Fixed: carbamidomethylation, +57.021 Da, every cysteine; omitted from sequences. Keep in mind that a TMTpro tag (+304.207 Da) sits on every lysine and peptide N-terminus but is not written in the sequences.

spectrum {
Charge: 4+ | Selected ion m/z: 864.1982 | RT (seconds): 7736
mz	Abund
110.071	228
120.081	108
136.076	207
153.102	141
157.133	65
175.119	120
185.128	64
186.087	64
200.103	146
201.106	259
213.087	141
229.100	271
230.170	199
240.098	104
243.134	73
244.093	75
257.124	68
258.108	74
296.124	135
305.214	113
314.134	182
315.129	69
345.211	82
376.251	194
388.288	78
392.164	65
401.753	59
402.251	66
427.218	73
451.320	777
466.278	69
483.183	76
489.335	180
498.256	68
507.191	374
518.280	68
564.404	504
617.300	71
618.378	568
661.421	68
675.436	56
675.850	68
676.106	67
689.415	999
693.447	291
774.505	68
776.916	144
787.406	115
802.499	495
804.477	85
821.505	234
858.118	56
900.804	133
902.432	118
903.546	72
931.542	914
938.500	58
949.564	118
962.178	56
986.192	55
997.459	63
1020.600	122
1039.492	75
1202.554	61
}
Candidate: ALEALEPMYDPDTLAQDANAAQQELK
Estimated confidence: highly likely
Molecular formula: C138[13C]14H243N33[15N]4O51S | Calculated mass: 3452.7630 Da | Share of listed intensity explained: 80% | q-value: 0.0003 | Protein's organism: Homo sapiens | Stretches of unproven order: P7-A20
Assigned peaks: 136.076 (Y immonium); 157.133 (int. AL-CO); 185.128 (int. AL); 186.087 (int. AN); 200.103 (int. AQ); 201.106 (int. PM-CO); 213.087 (int. DP); 229.100 (int. PM); 240.098 (int. QE-H2O); 243.134 (int. LE); 244.093 (int. QD); 257.124 (int. QQ); 258.108 (int. QE); 296.124 (int. PDT-H2O); 305.214 (whole tag); 314.134 (int. PDT); 315.129 (int. AQD); 376.251 (b1); 392.164 (int. PMY); 402.251 (y4-H2O 2+); 427.218 (int. PDTL); 451.320 (y1); 466.278 (y5-H2O 2+); 489.335 (b2); 498.256 (int. PDTLA); 507.191 (int. PMYD); 564.404 (y2); 618.378 (b3); 661.421 (a4); 675.436 (y3-H2O); 689.415 (b4); 693.447 (y3); 774.505 (a5); 787.406 (y12-NH3 2+); 802.499 (b5); 804.477 (y4-NH3); 821.505 (y4); 903.546 (a6); 931.542 (b6); 949.564 (y5); 1020.600 (y6)

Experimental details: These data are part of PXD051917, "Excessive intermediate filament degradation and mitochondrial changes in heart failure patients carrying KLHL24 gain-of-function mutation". Sample origin: Homo sapiens. Digested with trypsin. Precursors were fragmented using HCD; instrument: Orbitrap Exploris 480.